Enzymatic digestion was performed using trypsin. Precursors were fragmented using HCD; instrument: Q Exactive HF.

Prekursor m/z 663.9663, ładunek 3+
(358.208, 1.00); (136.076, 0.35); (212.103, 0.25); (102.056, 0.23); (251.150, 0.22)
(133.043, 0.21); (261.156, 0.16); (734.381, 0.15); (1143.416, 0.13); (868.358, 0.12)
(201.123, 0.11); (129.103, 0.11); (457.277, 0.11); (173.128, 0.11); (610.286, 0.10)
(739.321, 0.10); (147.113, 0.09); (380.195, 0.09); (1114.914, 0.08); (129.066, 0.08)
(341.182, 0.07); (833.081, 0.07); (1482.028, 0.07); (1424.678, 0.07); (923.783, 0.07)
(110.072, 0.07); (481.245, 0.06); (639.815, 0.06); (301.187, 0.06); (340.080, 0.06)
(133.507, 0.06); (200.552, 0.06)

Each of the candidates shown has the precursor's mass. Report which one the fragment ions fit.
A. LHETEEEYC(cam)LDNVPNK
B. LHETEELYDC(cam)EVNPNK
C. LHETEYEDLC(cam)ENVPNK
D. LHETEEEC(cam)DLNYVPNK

LHETEEEC(cam)DLNYVPNK, listed as D.

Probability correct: 99%
Explained peaks:
m/z 102.056: imm E
m/z 110.072: imm H
m/z 129.103: y1-H2O
m/z 133.043: imm C(cam)
m/z 136.076: imm Y
m/z 147.113: y1
m/z 212.103: internal PN
m/z 251.150: b2
m/z 261.156: y2
m/z 341.182: y3-NH3
m/z 358.208: y3
m/z 380.195: b3
m/z 457.277: y4
m/z 481.245: b4
m/z 610.286: b5
m/z 734.381: y6
m/z 739.321: b6
m/z 868.358: b7
m/z 1143.416: b9